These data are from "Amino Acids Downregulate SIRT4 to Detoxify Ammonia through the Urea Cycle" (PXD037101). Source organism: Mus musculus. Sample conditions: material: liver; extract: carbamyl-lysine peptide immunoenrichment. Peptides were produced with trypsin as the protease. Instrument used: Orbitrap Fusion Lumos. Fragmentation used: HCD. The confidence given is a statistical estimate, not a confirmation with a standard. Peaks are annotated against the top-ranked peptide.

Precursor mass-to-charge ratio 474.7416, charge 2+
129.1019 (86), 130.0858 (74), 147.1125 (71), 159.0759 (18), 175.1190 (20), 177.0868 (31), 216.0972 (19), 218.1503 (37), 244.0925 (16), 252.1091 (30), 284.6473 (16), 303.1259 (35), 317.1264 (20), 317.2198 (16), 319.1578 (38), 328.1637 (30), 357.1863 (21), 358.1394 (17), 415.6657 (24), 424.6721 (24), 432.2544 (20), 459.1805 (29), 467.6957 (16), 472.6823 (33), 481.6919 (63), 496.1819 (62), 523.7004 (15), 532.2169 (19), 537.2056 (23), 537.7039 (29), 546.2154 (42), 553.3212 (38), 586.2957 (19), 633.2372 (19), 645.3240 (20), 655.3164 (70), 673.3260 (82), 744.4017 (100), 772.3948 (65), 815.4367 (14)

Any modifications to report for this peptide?
Negative.

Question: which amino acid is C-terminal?
The residue is serine (S).

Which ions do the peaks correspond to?
177.09 y2; 357.19 b3; 586.30 b5; 673.33 b6; 772.39 b7; 159.08 y2-H2O; 284.65 b5-H2O²⁺; 655.32 b6-H2O; 328.16 b6-H2O²⁺; 744.40 a7

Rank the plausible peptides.
RAEQTSVAS (0.98)

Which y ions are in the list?
y2.